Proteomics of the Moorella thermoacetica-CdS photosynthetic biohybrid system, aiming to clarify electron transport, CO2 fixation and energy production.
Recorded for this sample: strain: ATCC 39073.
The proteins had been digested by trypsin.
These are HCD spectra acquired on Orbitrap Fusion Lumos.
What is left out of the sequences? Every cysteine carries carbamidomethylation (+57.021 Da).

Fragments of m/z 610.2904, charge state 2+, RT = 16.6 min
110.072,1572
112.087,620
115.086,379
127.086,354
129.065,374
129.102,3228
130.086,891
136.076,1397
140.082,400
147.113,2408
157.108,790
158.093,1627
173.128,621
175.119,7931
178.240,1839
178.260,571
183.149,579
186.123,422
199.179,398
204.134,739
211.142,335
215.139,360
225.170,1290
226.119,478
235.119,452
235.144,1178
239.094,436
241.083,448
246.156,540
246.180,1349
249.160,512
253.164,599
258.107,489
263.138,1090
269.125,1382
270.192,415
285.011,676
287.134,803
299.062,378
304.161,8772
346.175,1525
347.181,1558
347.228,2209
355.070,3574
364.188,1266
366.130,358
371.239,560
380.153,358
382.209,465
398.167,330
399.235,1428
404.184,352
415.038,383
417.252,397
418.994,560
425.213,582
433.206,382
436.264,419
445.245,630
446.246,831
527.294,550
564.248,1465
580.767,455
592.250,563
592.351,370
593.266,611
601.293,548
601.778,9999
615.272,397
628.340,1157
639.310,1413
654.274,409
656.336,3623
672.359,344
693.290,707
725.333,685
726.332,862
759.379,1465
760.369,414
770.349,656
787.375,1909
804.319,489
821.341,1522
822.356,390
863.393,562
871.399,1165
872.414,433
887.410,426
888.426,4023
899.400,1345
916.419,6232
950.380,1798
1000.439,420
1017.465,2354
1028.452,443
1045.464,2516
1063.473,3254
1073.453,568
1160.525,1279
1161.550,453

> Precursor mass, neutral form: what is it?
A neutral mass of 1218.566 Da follows from (m/z − 1.00728) × 2.

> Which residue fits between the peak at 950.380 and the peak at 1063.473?
gap=113.093; residue=leucine or isoleucine (L/I); residue mass=113.084

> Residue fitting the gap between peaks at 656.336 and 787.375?
The match is methionine (M): gap 131.039, residue mass 131.040.

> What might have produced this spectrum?
RLEQEMEER
Confidence: near certain, 99%

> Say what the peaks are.
imm. R-NH3 at 112.087, y1-H2O at 157.108, y1-NH3 at 158.093, y1 at 175.119, b2-NH3 at 253.164, int. EQ at 258.107, b2 at 270.192, y2-NH3 at 287.134, y2 at 304.161, a3 at 371.239, b3-NH3 at 382.209, b3 at 399.235, y3 at 433.206, b4 at 527.294, y4 at 564.248, precursor-NH3²⁺ at 601.778, a5 at 628.340, b5-NH3 at 639.310, b5 at 656.336, y5 at 693.290, a6 at 759.379, b6-NH3 at 770.349, b6 at 787.375, y6-NH3 at 804.319, y6 at 821.341, a7 at 888.426, b7-NH3 at 899.400, b7 at 916.419, y7 at 950.380, a8 at 1017.465, b8 at 1045.464, y8 at 1063.473